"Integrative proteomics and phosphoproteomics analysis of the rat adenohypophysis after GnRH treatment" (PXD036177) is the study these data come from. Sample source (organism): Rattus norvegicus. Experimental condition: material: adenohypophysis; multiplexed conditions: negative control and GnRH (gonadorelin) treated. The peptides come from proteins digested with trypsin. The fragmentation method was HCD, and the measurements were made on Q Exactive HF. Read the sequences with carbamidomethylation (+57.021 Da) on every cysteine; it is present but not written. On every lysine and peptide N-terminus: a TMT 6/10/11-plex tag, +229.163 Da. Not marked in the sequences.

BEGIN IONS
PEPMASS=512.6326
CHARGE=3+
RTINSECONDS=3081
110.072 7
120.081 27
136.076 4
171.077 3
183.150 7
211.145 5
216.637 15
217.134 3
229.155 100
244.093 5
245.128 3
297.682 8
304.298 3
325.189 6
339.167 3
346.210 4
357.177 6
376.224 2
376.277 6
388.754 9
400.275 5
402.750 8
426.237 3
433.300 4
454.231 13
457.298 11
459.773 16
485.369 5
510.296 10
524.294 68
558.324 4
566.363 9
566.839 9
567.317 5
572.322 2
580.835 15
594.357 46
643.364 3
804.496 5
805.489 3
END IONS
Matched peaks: 229.16 is y2, 376.22 is y3, 457.30 is b2, 594.36 is b3, 297.68 is b3^2, 346.21 is b4^2, 804.50 is b5, 402.75 is b5^2, 459.77 is b6^2, 524.29 is b7^2, 580.84 is b8^2, 211.15 is y2-H2O, 572.32 is b8-NH3^2, 566.36 is a3, 217.13 is int FP-CO, 244.09 is int NE, 245.13 is int FP, 325.19 is int PLN, 339.17 is int LNE-H2O, 357.18 is int LNE, 454.23 is int PLNE, 567.32 is int PLNEL, 110.07 is immonium H, 120.08 is immonium F
Proposed peptide: NLHPLNELFPL, probability 99%
Formula: C70[13C]4H115N16[15N]O18; Calculated mass: 1534.8711 Da; Precursor error: +3.2 ppm; Bond coverage: 8 of 10; Termini: one end was not made by the enzyme; Order not shown by the fragments: N1-L2, P10-L11